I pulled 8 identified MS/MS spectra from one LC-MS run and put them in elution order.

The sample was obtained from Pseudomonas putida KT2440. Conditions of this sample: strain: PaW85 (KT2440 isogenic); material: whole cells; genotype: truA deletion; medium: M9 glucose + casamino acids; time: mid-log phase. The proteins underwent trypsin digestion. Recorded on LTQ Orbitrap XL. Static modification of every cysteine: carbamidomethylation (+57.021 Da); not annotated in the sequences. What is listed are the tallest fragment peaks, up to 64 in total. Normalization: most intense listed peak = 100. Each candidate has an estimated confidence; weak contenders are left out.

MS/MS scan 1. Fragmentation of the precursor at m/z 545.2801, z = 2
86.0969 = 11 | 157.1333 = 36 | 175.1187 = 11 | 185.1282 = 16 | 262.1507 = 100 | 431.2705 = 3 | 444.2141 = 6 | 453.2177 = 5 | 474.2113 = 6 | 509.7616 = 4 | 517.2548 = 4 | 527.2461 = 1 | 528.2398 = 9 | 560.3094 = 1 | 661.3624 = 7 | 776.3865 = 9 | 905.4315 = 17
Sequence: ALEDTEAGKR 99%
Peak assignments:
* 86.0969 = immonium L/I
* 157.1333 = a2
* 175.1187 = y1
* 185.1282 = b2
* 431.2705 = y4
* 444.2141 = y8-18(2+)
* 453.2177 = y8(2+)
* 509.7616 = y9(2+)
* 560.3094 = y5
* 661.3624 = y6
* 776.3865 = y7
* 905.4315 = y8

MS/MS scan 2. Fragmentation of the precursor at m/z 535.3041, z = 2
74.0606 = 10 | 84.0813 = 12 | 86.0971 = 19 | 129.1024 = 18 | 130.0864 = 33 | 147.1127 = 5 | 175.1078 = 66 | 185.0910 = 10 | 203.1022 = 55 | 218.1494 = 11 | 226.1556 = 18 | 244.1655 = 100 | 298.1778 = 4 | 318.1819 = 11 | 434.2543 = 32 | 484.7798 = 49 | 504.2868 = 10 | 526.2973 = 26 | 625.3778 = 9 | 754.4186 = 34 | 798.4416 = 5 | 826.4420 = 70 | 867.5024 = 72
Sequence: TTLERPQPK 99%
Peak assignments:
* 74.0606 = a1
* 84.0813 = immonium K-17
* 86.0971 = immonium L/I
* 129.1024 = y1-18
* 130.0864 = y1-17
* 147.1127 = y1
* 175.1078 = a2
* 185.0910 = b2-18
* 203.1022 = b2
* 226.1556 = y2-18
* 244.1655 = y2
* 298.1778 = b3-18
* 434.2543 = y7(2+)
* 484.7798 = y8(2+)
* 526.2973 = precursor-18(2+)
* 625.3778 = y5
* 754.4186 = y6
* 798.4416 = a7
* 826.4420 = b7
* 867.5024 = y7

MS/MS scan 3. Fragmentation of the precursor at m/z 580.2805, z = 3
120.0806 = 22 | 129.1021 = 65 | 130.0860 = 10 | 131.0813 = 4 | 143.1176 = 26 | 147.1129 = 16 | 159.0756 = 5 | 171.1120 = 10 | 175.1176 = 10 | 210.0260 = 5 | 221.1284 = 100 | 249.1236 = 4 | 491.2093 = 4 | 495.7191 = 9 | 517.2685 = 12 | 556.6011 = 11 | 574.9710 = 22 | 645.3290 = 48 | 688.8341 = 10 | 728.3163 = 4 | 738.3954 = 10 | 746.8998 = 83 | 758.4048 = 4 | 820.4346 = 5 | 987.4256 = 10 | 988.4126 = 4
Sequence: ASGFSHEQHLQAAAER 90%
Peak assignments:
* 120.0806 = immonium F
* 131.0813 = a2
* 159.0756 = b2
* 175.1176 = y1
* 491.2093 = b9(2+)
* 517.2685 = y5
* 556.6011 = y15(3+)
* 645.3290 = y6
* 688.8341 = y12(2+)
* 758.4048 = y7

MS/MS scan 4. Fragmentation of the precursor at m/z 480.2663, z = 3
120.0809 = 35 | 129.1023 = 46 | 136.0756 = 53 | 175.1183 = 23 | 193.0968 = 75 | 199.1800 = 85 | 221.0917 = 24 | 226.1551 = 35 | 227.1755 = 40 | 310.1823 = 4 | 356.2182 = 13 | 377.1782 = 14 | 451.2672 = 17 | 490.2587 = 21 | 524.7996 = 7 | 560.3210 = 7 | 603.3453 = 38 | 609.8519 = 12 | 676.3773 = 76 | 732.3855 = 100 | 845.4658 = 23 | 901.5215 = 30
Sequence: GYVAFPKPLYQR 99%
Peak assignments:
* 120.0809 = immonium F
* 136.0756 = immonium Y
* 175.1183 = y1
* 193.0968 = a2
* 221.0917 = b2
* 226.1551 = PK internal
* 451.2672 = y7(2+)
* 524.7996 = y8(2+)
* 560.3210 = y9(2+)
* 609.8519 = y10(2+)
* 676.3773 = y5
* 901.5215 = y7
Looks chimeric with: ILELISDR/2 at m/z 479.78, with b2 227.1755, b3 356.2182, y3 377.1782, y4 490.2587, y5 603.3453, y6 732.3855, y7 845.4658

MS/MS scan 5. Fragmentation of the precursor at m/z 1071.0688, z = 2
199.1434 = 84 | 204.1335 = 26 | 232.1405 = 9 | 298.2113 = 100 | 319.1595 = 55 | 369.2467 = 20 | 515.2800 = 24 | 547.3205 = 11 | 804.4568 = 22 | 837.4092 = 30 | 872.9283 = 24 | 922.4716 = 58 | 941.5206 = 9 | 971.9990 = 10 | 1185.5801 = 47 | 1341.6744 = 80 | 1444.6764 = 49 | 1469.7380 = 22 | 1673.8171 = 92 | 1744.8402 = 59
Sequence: VVVVAGFQGVDEHGSITTLGR 99%
Peak assignments:
* 199.1434 = b2
* 232.1405 = y2
* 298.2113 = b3
* 369.2467 = VVVA internal
* 547.3205 = y5
* 804.4568 = y8
* 837.4092 = y16(2+)
* 872.9283 = y17(2+)
* 922.4716 = y18(2+)
* 941.5206 = y9
* 971.9990 = y19(2+)
* 1185.5801 = y11
* 1341.6744 = y13
* 1469.7380 = y14
* 1673.8171 = y16
* 1744.8402 = y17

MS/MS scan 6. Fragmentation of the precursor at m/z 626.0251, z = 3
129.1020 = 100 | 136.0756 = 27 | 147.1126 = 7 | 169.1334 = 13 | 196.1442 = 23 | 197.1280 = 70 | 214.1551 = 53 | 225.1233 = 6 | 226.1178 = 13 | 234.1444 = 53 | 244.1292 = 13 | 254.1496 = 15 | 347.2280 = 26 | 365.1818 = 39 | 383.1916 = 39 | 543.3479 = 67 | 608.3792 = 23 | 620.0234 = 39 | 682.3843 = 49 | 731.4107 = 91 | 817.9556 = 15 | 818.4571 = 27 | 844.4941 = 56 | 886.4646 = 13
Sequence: QLGTILYDKLGMPVLSK 99%
Peak assignments:
* 129.1020 = y1-18
* 136.0756 = immonium Y
* 147.1126 = y1
* 169.1334 = PV-28 internal
* 197.1280 = PV internal
* 214.1551 = a2
* 225.1233 = b2-17
* 234.1444 = y2
* 244.1292 = DK internal
* 347.2280 = y3
* 383.1916 = b4-17
* 543.3479 = y5
* 608.3792 = b6-18
* 620.0234 = precursor-18(3+)
* 682.3843 = y12(2+)
* 731.4107 = y7
* 817.9556 = y15(2+)
* 818.4571 = y15(2+) iso1
* 844.4941 = y8
* 886.4646 = b8-18

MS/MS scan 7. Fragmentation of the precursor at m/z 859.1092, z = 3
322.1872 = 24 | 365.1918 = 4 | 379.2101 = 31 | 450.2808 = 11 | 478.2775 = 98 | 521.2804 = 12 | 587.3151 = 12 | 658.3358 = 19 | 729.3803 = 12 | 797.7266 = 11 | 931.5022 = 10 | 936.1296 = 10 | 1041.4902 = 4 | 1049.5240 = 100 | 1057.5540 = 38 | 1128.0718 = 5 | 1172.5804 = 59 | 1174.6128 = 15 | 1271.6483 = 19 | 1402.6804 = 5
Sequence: IAHGVPLGGELEMVDGGTLAHAFAGR 90%
Peak assignments:
* 322.1872 = b3
* 365.1918 = y7(2+)
* 379.2101 = b4
* 450.2808 = a5
* 478.2775 = b5
* 521.2804 = y5
* 587.3151 = b12(2+)
* 658.3358 = y6
* 729.3803 = y7
* 931.5022 = b10
* 1049.5240 = y21(2+)
* 1057.5540 = y11
* 1128.0718 = b23-18(2+)
* 1172.5804 = y12
* 1271.6483 = y13
* 1402.6804 = y14

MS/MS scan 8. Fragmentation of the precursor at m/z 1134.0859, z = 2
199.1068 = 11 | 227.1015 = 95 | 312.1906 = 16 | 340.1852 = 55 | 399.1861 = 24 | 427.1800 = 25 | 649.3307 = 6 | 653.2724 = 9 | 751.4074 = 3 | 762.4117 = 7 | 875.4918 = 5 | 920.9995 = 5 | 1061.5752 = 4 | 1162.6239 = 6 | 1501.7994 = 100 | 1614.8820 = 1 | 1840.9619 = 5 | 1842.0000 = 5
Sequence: [Gln->pyro-Glu]-QSDIPEIPELTWLLTCVAAK 90%
Peak assignments:
* 199.1068 = PE-28 internal
* 227.1015 = PE internal
* 340.1852 = IPE internal
* 399.1861 = a4
* 427.1800 = b4
* 649.3307 = y6
* 653.2724 = b6
* 751.4074 = y13(2+)
* 762.4117 = y7
* 875.4918 = y8
* 920.9995 = y16(2+)
* 1061.5752 = y9
* 1162.6239 = y10
* 1501.7994 = y13
* 1614.8820 = y14
* 1840.9619 = y16